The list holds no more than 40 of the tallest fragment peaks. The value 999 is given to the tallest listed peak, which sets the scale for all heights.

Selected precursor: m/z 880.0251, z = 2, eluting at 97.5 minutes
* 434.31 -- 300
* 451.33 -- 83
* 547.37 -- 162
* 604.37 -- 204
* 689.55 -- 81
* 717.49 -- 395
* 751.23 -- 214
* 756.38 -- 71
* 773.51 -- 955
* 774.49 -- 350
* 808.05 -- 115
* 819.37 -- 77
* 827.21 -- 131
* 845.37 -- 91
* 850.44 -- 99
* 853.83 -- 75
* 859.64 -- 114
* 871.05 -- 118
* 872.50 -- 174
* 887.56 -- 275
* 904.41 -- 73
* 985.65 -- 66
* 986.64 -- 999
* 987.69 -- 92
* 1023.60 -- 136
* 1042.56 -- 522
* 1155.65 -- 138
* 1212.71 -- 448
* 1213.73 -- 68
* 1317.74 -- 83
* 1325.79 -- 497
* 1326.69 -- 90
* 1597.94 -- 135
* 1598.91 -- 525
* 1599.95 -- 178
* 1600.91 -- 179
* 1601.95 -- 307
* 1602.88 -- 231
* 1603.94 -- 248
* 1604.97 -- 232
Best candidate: [TMTpro]-ELGIGIVPFSPLGR
Confidence in the match: near certain, 99%
Theoretical neutral mass: 1758.0364 Da
Precursor mass error: -0.5 ppm
Cleavages seen: 8 of 13
Organism: Streptomyces formicae
Measured neutral mass: 1758.036 Da
Order taken from the database: P8-S10, P11-R14
Annotated peaks:
773.51	y7
872.50	y8
985.65	y9
1042.56	y10
1155.65	y11
1212.71	y12
1325.79	y13
434.31	b1
547.37	b2
604.37	b3
717.49	b4
887.56	b6
986.64	b7
1317.74	b10
689.55	a4
859.64	a6
871.05	parent-H2O++
987.69	b7 13C
1326.69	y13 13C

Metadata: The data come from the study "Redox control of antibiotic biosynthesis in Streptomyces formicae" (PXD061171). The sample is from Streptomyces formicae. Experimental condition: material: whole-cell biomass; medium: SFM agar; time: 5 days growth. Peptides were generated by digestion with trypsin. Acquisition: CID on Orbitrap Eclipse. The fragment scans are low resolution (about ±0.5 m/z).